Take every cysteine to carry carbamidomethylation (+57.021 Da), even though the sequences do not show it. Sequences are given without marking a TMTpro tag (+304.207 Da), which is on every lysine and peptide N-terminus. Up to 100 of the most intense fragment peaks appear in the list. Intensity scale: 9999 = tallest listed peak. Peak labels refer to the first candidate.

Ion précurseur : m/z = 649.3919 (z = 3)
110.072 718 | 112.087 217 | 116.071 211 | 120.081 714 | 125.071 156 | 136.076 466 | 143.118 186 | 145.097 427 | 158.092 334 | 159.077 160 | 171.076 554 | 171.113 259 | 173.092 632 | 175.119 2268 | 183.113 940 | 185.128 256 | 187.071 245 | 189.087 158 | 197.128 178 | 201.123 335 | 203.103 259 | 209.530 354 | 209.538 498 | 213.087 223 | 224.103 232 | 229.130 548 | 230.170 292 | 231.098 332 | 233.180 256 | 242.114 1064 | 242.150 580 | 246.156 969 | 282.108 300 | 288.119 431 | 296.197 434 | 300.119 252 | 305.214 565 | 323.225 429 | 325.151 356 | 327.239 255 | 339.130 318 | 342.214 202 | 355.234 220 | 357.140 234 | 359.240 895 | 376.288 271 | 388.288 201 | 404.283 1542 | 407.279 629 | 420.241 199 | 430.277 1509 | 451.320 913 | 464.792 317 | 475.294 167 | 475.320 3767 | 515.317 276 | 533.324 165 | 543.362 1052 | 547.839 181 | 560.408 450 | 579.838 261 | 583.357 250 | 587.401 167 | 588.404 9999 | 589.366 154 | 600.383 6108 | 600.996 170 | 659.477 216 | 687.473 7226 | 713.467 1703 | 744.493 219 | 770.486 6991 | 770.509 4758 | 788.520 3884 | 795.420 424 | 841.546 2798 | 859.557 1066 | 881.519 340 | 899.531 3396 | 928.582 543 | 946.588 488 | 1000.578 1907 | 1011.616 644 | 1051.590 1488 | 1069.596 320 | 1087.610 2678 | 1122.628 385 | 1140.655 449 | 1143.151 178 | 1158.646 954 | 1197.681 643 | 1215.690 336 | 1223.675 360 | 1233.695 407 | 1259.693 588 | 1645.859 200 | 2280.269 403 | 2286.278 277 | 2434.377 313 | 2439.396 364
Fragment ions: y_1 +R (175.12); y_2 +A (246.16); y_3 +I (359.24); y_4 +A (430.28); y_5 +L (543.36); y_6 +G (600.38); y_7 +I (713.47); y_8 +G (770.49); y_9 +E (899.53); y_10 +T (1000.58); y_11 +S (1087.61); y_12 +A (1158.65); y_13 +T (1259.69); b_1 +V (404.28); b_2 +A (475.32); b_3 +L (588.40); b_4 +V (687.47); b_5 +T (788.52); b_6 +A (859.56); b_7 +S (946.59); b_10 +TEG (1233.70); y_1-NH3 (158.09); y_2-NH3 (229.13); y_3-NH3 (342.21); y_6-NH3 (583.36); y_9-H2O (881.52); y_11-H2O (1069.60); b_5-H2O (770.51); b_6-H2O (841.55); b_7-H2O (928.58); b_10-H2O (1215.69); a_1 (376.29); a_3 (560.41); a_4 (659.48); internal GI-CO (143.12); internal TA-CO (145.10); internal AS (159.08); internal ST-H2O (171.08); internal GI (171.11); internal TA (173.09); internal VT-H2O (183.11); internal AL (185.13); internal EG (187.07); internal ST (189.09); internal VT (201.12); internal TE-CO (203.10); internal TE-H2O (213.09); internal TE (231.10); internal GLA (242.15); internal TEG (288.12); internal IGLA (355.23); Imm-R-NH3 (112.09); cleaved tag (305.21)
Peptide call: VALVTASTEGIGLAIAR (high, 99%)
Formula: C80[13C]7H153N21[15N]2O26
Theoretical neutral mass: 1945.1533 Da
Precursor mass error: +0.3 ppm
Intensity explained: 81%
Bond coverage: 16 of 16
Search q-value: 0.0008
Stretches of unproven order: none

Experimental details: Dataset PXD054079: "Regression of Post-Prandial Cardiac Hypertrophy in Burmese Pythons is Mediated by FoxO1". Origin (species): Python bivittatus. The sample: material: heart ventricle tissue; mixed: pooled feeding timepoints (TMT multiplex). The proteins were cleaved with trypsin. The spectra were recorded on Q Exactive HF-X. Charge deconvolution was applied to those fragments whose charge was readable.